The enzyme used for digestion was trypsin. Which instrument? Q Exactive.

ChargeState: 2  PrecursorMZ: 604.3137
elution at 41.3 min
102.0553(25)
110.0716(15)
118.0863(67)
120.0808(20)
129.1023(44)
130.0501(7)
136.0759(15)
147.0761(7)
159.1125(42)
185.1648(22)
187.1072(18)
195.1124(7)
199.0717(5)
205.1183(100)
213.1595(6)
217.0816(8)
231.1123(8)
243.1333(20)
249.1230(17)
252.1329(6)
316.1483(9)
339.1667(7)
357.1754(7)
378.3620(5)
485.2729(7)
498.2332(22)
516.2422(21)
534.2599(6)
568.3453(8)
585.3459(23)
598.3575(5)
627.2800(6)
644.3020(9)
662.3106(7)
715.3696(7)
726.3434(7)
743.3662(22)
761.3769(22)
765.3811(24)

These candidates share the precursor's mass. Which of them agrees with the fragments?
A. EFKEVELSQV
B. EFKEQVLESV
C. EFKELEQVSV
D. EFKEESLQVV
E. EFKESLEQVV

Candidate B. Match counts for b and y ions: 2 for A, 5 for B, 3 for C, 2 for D and 2 for E.

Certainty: very strong
Labelled peaks: 118.09 -> y1 | 205.12 -> y2 | 534.26 -> b4 | 662.31 -> b5 | 761.38 -> b6 | 187.11 -> y2-H2O | 316.15 -> y3-H2O | 516.24 -> b4-H2O | 644.30 -> b5-H2O | 743.37 -> b6-H2O | 102.06 -> a1 | 249.12 -> a2 | 185.16 -> int(VL-CO) | 199.07 -> int(ES-H2O) | 213.16 -> int(VL) | 217.08 -> int(ES) | 243.13 -> int(LE) | 339.17 -> int(EQV-H2O) | 357.18 -> int(EQV) | 485.27 -> int(KEQV) | 120.08 -> Imm-F